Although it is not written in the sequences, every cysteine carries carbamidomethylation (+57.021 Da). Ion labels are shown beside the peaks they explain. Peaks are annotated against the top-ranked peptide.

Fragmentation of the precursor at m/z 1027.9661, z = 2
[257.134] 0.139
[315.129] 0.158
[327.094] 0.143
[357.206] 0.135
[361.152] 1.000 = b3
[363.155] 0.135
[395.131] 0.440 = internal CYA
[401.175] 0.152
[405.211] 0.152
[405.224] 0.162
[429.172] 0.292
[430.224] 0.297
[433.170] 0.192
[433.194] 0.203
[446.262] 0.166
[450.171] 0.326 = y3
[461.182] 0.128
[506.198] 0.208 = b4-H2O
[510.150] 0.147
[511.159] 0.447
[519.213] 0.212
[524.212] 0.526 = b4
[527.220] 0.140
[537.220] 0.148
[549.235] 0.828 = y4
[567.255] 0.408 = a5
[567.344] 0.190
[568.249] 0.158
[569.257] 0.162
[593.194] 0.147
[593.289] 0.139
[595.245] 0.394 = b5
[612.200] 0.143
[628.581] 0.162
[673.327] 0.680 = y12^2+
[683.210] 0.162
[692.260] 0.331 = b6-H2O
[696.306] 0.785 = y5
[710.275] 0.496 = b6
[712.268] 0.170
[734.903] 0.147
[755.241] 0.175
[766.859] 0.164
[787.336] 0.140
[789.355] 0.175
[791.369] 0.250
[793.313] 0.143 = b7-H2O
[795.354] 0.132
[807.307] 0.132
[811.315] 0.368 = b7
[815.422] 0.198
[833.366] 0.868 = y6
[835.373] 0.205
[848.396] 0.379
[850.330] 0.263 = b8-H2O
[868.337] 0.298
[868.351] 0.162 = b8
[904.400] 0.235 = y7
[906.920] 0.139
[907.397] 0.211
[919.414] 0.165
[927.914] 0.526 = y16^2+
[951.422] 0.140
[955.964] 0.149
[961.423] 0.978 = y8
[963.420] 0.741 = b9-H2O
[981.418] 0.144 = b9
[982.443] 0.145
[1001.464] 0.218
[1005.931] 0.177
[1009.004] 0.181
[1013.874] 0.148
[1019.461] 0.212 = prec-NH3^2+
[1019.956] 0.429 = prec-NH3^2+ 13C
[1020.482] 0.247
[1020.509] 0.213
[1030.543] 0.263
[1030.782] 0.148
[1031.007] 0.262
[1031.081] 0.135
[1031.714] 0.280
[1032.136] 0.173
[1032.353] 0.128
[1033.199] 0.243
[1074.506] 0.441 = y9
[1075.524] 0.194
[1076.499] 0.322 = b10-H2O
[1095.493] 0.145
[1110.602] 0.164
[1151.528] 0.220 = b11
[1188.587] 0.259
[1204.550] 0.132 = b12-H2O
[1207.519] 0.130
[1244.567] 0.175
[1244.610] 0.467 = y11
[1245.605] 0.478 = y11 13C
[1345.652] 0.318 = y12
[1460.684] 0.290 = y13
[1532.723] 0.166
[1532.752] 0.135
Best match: SICYADTGLLGAHFVCDR, probability 0.99
Modifications: only the fixed ones
Chemical formula: C88H135N25O28S2
Mass error: -8.4 ppm
Backbone bonds with an ion: 14 of 17
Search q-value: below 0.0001
Residues the ladder does not order: S1-I2, C16-R18

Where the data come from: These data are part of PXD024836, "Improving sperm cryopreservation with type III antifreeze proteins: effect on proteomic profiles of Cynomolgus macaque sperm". Conditions of this sample: organism: Macaca fascicularis; material: sperm. Protease for the digest: trypsin. Acquired on timsTOF Pro.